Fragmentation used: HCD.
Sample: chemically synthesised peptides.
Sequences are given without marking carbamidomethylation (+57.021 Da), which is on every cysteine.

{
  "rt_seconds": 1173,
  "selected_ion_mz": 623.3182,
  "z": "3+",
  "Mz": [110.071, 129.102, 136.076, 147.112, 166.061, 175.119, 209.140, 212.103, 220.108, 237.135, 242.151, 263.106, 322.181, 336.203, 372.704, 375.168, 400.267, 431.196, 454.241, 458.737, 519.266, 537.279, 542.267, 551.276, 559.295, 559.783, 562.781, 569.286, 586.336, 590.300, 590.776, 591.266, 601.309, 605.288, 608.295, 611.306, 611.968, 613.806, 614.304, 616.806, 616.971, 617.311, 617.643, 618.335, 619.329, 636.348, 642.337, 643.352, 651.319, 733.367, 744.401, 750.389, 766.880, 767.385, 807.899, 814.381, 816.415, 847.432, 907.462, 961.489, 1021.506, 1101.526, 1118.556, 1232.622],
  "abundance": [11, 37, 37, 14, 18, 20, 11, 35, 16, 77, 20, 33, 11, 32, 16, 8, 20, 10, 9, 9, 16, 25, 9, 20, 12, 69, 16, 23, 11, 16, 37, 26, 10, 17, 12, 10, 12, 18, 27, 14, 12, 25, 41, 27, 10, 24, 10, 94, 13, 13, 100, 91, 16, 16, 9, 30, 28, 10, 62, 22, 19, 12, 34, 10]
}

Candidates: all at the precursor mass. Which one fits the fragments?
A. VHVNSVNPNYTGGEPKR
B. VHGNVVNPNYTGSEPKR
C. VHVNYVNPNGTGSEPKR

A = VHVNSVNPNYTGGEPKR. The b and y ions that match come to 23 for A, 5 for B and 8 for C.

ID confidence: 0.99
Assignments: H immonium 110.071 | Y immonium 136.076 | y1 175.119 | a2 209.140 | int. NP 212.103 | b2 237.135 | y6++ 322.181 | b3 336.203 | y7++ 372.704 | int. PNY 375.168 | y3 400.267 | y8++ 454.241 | b5-H2O 519.266 | b5 537.279 | y10-NH3++ 551.276 | y10++ 559.783 | b10++ 562.781 | y5 586.336 | y16+++ 590.300 | y11-NH3++ 608.295 | y11++ 616.806 | parent-H2O+++ 617.311 | parent-NH3+++ 617.643 | b6-H2O 618.335 | b6-NH3 619.329 | b6 636.348 | y6 643.352 | b7-NH3 733.367 | y7 744.401 | b7 750.389 | y14++ 766.880 | y14++ isotope 767.385 | y15-NH3++ 807.899 | y15++ 816.415 | b8 847.432 | y8 907.462 | b9 961.489 | y9 1021.506 | y10-NH3 1101.526 | y10 1118.556